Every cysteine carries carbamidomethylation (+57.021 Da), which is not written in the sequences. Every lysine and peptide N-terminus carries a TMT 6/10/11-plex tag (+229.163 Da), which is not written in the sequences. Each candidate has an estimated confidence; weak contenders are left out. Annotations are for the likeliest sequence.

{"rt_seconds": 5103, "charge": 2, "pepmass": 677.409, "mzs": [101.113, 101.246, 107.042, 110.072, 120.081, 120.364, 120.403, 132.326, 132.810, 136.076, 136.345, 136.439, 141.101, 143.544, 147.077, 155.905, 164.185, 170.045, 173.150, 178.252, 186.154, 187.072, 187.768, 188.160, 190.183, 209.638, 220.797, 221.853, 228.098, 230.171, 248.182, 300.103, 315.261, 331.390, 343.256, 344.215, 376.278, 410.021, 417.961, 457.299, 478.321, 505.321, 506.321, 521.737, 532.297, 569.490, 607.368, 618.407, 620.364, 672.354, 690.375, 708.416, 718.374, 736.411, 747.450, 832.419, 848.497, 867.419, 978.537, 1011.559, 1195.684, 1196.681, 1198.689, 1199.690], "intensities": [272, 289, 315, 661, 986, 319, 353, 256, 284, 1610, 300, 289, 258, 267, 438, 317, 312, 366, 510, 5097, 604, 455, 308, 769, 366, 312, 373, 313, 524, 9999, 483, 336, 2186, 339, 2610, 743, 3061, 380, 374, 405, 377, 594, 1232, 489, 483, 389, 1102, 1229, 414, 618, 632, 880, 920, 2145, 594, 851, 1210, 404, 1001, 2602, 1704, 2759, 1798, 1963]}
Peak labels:
- imm. Y, 136.076
- intact tag, 230.171
- a1, 315.261
- b1, 343.256
- y1, 376.278
- a2, 478.321
- y2, 505.321
- b2, 506.321
- b3, 607.368
- y3, 618.407
- a4, 708.416
- b4, 736.411
- y4, 747.450
- y5, 848.497
- b6, 978.537
- y6, 1011.559
Hits: {"IYTELEK": "99%"}
Modified residues: only the fixed ones; Calculated mass: 1352.7957 Da; Explained intensity: 50%; Cleavages seen: 6 of 6; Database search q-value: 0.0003; From protein: 4-phytase (Dhaf_0453, B8G1Z7); Protein positions: 477-483; Measured neutral mass: 1352.803 Da; Order not fixed by the main ion series: none

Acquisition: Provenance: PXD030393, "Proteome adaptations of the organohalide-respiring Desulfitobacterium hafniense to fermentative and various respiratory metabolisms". The analysed material came from Desulfitobacterium hafniense DCB-2. Recorded for this sample: strain: DCB-2; material: cells; extract: OFF-Gel peptide fraction; fraction: 03. Enzyme: trypsin. MS/MS on Orbitrap Fusion Lumos, fragmentation by HCD.